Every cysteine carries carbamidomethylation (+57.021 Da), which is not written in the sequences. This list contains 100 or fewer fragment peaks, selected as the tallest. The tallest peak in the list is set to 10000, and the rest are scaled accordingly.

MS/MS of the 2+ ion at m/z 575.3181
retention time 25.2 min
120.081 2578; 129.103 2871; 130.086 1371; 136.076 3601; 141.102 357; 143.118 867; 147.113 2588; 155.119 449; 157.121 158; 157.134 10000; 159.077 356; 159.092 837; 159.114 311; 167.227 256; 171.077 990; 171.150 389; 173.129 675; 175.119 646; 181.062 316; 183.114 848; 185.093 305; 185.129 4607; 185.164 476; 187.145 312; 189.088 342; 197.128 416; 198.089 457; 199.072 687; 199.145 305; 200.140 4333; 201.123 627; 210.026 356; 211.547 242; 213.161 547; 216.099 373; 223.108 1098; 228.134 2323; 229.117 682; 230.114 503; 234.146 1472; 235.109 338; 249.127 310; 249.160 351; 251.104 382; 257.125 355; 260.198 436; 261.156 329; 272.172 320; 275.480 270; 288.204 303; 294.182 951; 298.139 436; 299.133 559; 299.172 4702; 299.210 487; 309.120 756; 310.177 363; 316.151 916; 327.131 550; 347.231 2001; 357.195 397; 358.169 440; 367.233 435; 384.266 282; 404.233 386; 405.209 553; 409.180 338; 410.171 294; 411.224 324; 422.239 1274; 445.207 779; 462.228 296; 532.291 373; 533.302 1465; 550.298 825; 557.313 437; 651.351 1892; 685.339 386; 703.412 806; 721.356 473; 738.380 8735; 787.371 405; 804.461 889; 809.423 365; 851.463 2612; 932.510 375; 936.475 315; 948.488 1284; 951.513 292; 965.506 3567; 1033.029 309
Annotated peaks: 157.134 is a2, 738.380 is y6, 299.172 is b3, 185.129 is b2, 200.140 is internal LN-CO, 965.506 is y8, 129.103 is y1-H2O, 851.463 is y7, 147.113 is y1, 120.081 is F immonium, 228.134 is internal LN, 651.351 is y5, 130.086 is y1-NH3, 948.488 is y8-NH3, 422.239 is y3, 171.077 is internal ST-H2O, 294.182 is y2, 183.114 is internal IS-H2O, 550.298 is y4, 445.207 is internal STQQ, 173.129 is internal IS-CO, 201.123 is internal IS, 405.209 is y3-NH3, 230.114 is internal TQ, 721.356 is y6-NH3, 404.233 is y3-H2O, 532.291 is y4-H2O, 257.125 is internal QQ, 189.088 is internal ST
Top hit: ALNISTQQFK (confident, 99%)
Molecular formula: C51H84N14O16 | Monoisotopic mass: 1148.6190 Da | Precursor error: +2.3 ppm | Intensity explained: 65% | Cleavages seen: 8 of 9

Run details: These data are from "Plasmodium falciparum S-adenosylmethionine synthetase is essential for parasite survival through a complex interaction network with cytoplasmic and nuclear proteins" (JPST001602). Experimental condition: organism: Plasmodium falciparum; strain: NF54; extract: streptavidin pull-down of biotinylated proteins; method: nanoLC-MS/MS Orbitrap Exploris 480 DDA positive mode. The protease used was trypsin. Fragmentation | HCD.